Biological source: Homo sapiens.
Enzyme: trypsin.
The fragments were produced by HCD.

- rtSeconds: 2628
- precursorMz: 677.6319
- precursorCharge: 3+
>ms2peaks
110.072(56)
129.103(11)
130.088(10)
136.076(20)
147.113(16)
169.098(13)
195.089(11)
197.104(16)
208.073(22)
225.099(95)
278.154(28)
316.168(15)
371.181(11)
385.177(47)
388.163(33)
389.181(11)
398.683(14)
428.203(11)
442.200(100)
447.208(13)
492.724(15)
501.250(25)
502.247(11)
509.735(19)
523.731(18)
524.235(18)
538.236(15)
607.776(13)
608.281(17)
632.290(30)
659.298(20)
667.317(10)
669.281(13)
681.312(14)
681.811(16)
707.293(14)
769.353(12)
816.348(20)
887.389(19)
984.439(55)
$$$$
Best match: SHYLMHNYPAFMMEMK at M+1, 0.90
Mods: none; Formula: C91H132N22O23S4; Calculated monoisotopic mass: 2028.8719 Da; Intensity explained: 85%; Bonds covered: 13 of 15; Protein's organism: Homo sapiens; Stretches of unproven order: S1-H2, M13-E14
Labelled peaks: 110.07 is imm H, 129.10 is y1-18, 130.09 is y1-17, 136.08 is imm Y, 147.11 is y1, 169.10 is internal PA, 197.10 is a2, 225.10 is b2, 278.15 is y2, 316.17 is internal PAF, 385.18 is b6^2, 388.16 is b3, 442.20 is b7^2, 447.21 is internal PAFM, 492.72 is y8^2, 501.25 is b4, 523.73 is b8^2, 524.24 is b8^2+i, 538.24 is y4, 607.78 is b10^2, 608.28 is b10^2+i, 632.29 is b5, 669.28 is y5, 681.31 is b11^2, 681.81 is b11^2+i, 707.29 is internal PAFMME, 769.35 is b6, 816.35 is y6, 887.39 is y7, 984.44 is y8